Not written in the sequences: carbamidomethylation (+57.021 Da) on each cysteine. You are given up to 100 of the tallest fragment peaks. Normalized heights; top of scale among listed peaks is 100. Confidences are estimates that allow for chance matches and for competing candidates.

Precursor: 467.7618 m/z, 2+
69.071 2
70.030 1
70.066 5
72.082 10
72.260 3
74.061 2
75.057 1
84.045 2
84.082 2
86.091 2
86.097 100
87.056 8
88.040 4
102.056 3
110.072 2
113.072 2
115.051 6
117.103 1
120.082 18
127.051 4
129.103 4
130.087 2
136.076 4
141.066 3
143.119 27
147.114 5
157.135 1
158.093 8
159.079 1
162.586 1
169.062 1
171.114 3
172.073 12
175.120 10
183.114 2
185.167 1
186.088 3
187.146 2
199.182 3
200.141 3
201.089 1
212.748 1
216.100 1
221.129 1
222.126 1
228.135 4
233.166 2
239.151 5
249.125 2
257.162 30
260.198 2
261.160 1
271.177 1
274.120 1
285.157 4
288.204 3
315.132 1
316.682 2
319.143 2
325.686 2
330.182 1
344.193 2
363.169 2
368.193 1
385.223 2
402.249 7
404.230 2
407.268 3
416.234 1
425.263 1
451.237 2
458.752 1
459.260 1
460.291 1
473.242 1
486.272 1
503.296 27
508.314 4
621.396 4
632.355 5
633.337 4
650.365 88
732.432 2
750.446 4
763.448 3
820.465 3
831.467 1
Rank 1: GGGIFTNLR
Probability correct: 99%
Modified residues: none; Error: +6.2 ppm; Protein: UPAR/Ly6 domain-containing protein (A0A9L0RT70); Taxon: Equus caballus; Precursor neutral mass: 933.509 Da
Annotation:
ion	m/z
immonium T	74.061
immonium L/I	86.097
a2	87.056
b2	115.051
immonium F	120.082
int GI-CO	143.119
y1-NH3	158.093
int GI	171.114
b3	172.073
y1	175.120
int NL-CO	200.141
int TN	216.100
int FT-CO	221.129
int NL	228.135
int IF-CO	233.166
int FT	249.125
a4	257.162
int IF	261.160
y2-NH3	271.177
b4	285.157
y2	288.204
y5-H2O(2+)	316.682
y5(2+)	325.686
int FTN	363.169
y3-NH3	385.223
y3	402.249
prec-H2O(2+)	458.752
y4-NH3	486.272
y4	503.296
y5-H2O	632.355
y5-NH3	633.337
y5	650.365
y6	763.448
y7	820.465
Probably mixed in: NAEITFIK, 2+, precursor 468.27. Ions: y1 147.114, b2 186.088, y2 260.198, b3 315.132, y3 407.268, y4 508.314, y5 621.396, y6 750.446

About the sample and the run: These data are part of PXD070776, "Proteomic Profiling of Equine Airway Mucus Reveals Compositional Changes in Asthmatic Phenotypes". The sample is from Equus caballus. Experimental condition: material: airway mucus from bronchoalveolar lavage fluid; extract: Alcian Blue precipitated mucus pellet, FASP tryptic digest. The digestion used trypsin. Tandem mass spectra were obtained on Q Exactive HF by means of HCD fragmentation.